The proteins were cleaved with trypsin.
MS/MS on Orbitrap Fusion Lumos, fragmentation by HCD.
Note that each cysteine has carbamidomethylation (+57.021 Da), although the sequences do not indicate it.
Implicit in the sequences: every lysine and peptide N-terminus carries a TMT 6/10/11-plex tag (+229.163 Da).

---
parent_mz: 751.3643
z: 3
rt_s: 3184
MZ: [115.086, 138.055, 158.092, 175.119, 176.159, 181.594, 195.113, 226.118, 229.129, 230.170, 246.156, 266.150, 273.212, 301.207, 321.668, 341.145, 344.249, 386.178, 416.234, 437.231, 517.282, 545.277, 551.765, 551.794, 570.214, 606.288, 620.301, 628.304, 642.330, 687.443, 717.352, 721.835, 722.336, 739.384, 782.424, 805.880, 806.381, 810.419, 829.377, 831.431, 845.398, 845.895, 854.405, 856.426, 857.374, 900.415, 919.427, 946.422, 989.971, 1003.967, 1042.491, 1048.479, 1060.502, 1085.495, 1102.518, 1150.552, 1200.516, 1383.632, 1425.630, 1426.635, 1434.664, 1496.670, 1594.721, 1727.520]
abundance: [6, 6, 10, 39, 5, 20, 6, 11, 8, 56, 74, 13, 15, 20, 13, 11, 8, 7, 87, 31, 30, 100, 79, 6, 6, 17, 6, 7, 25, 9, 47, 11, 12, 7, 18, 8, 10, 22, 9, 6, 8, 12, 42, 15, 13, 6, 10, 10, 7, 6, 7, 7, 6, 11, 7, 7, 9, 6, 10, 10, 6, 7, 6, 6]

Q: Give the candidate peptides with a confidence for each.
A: ADEPPAPQDGGDRPSASEAR (0.99)

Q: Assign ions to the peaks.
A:
175.12	y1
246.16	y2
620.30	y6
717.35	y7
437.23	y8++
1102.52	y11
551.77	y11++
721.84	y14++
805.88	y16++
854.41	y17++
301.21	b1
416.23	b2
545.28	b3
642.33	b4
739.38	b5
810.42	b6
1150.55	b9
1003.97	b18++
158.09	y1-NH3
229.13	y2-NH3
856.43	y8-NH3
1085.50	y11-NH3
1200.52	y12-NH3
1425.63	y14-NH3
1496.67	y15-NH3
845.40	y17-H2O++
845.90	y17-NH3++
273.21	a1
517.28	a3
782.42	a6
195.11	internal PP
226.12	internal PQ
266.15	internal PPA
341.15	internal PQD
386.18	internal GGDR
570.21	internal PQDGGD
606.29	internal PPAPQD
230.17	cleaved tag
722.34	y14++ 13C
806.38	y16++ 13C
1426.64	y14-NH3 13C

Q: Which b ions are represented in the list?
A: b1, b2, b3, b4, b5, b6, b9 and b18.